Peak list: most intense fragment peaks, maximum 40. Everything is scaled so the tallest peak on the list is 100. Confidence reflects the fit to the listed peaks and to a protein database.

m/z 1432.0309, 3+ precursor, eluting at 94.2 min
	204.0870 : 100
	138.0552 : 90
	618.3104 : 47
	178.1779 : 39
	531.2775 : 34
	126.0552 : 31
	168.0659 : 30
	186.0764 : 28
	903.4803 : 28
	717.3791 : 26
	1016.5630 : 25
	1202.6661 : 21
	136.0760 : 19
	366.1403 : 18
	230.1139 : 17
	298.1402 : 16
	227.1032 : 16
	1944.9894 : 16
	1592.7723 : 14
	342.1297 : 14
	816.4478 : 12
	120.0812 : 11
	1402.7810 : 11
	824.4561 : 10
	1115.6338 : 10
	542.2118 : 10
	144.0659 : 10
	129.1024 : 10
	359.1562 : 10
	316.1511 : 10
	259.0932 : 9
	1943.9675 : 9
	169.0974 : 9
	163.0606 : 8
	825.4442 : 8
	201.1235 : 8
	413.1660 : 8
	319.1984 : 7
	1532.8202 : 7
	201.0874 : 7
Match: TQEPAEPQKDELLGFTDQ(deam)SFSPEDAESLSVLSVVSPDTAK selected as M+1 (low, 45%) / TQEPAEPQ(deam)KDELLGFTDQSFSPEDAESLSVLSVVSPDTAK selected as M+1 (low, 45%)
Precursor neutral mass: 4293.071 Da (M+1 peak)
Peak assignments, assuming the first: 618.3104 y6+, 531.2775 y5+, 903.4803 y9+, 717.3791 y7+, 1016.5630 y10+, 1202.6661 y12+, 230.1139 b2+, 298.1402 int EPA, 342.1297 b3-NH3+, 816.4478 y8+, 120.0812 immonium F, 1402.7810 y14+, 1115.6338 y11+, 542.2118 int PEDAE, 129.1024 y1-H2O+, 359.1562 b3+, 1943.9675 y19+, 201.1235 y2-NH3+, 413.1660 int PEDA, 319.1984 y3+

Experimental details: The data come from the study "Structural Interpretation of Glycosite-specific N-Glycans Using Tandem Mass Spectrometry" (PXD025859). Sample details: organism: Mus musculus; material: brain; treatment: sialidase. Protein digestion was performed with trypsin. Mass spectrometer: Orbitrap Fusion Lumos. Fragmentation method: HCD.